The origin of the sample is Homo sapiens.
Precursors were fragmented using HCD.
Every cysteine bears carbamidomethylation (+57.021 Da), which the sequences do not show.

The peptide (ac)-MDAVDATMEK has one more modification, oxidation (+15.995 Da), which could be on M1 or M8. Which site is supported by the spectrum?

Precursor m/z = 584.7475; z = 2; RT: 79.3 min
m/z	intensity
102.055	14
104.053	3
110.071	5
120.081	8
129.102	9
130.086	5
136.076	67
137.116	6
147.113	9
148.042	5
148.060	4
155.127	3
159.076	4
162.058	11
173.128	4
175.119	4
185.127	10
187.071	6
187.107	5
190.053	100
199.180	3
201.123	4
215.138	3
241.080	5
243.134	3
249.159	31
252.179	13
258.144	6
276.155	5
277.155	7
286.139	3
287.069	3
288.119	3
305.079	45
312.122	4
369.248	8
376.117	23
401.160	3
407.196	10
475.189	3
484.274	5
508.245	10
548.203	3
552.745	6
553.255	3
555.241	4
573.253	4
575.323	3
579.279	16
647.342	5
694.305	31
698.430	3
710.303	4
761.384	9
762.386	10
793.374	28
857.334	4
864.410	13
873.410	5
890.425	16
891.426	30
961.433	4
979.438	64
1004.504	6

The site turns out to be M1: (ac)-M(ox)DAVDATMEK. For b1 at 190.053, b2 at 305.079 and y9 at 979.438, M1 gives a match and placement on M8 gives none.

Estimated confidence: secure, 99%
Peak annotations: b1 = 190.053, y9 = 979.438, b2 = 305.079, y6 = 694.305, y7 = 793.374, b3 = 376.117, y5 = 579.279, immonium E = 102.055, y8 = 864.410, a1 = 162.058, y3 = 407.196, y4 = 508.245, y1-H2O = 129.102, y1 = 147.113, precursor-CH4SO++ = 552.745, y2-H2O = 258.144, DA internal = 187.071, y2 = 276.155, b2-CH4SO = 241.080, y1-NH3 = 130.086, y9-H2O = 961.433, DA-CO internal = 159.076, DAV internal = 286.139, b4 = 475.189, b2-H2O = 287.069, DAT internal = 288.119, immonium M = 104.053